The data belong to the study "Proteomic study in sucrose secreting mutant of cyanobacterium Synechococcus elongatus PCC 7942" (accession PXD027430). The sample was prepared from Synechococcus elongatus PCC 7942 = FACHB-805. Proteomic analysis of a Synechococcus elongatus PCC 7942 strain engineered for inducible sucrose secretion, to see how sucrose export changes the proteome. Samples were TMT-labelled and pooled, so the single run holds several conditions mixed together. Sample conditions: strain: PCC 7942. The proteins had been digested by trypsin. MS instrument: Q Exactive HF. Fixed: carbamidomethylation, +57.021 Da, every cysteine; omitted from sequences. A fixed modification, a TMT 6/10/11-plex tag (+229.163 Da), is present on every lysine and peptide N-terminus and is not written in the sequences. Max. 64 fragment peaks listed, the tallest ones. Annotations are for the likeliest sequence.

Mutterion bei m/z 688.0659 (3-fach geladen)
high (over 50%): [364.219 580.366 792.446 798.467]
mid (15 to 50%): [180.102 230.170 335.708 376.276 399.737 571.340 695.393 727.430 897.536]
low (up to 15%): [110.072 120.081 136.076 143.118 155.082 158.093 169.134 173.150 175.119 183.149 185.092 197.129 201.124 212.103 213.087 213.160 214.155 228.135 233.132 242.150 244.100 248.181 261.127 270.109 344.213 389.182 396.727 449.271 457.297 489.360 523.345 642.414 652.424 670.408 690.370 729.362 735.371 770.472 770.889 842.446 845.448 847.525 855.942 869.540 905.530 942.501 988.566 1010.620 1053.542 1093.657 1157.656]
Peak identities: y1 = 376.276; y2 = 523.345; y3 = 580.366; y4 = 695.393; y5 = 792.446; y5^2 = 396.727; y6 = 905.530; b2 = 344.213; b3 = 457.297; b4 = 571.340; b5 = 670.408; b6 = 727.430; b7 = 798.467; b8 = 897.536; b9 = 1010.620; b10 = 1157.656; y7-CH4SO = 988.566; b10-CH4SO = 1093.657; a5 = 642.414; a7 = 770.472; a8 = 869.540; int(PD-CO) = 185.092; int(PD) = 213.087; int(VL) = 213.160; int(LN) = 228.135; int(LM[Oxidation]-CO) = 233.132; int(LM[Oxidation]) = 261.127; int(PDG) = 270.109; immonium F = 120.081; tag ion = 230.170
Likeliest peptide: GGLNVGAVLM[Oxidation]LPDGFK, probability 0.99
Modifications: oxidation on M10 | Error: +2.9 ppm | Matched intensity: 68% | Bonds covered: 14 of 15 | Protein: Cytochrome f (petA, Q31NV8) | Location: 108-123 | Observed mass: 2061.176 Da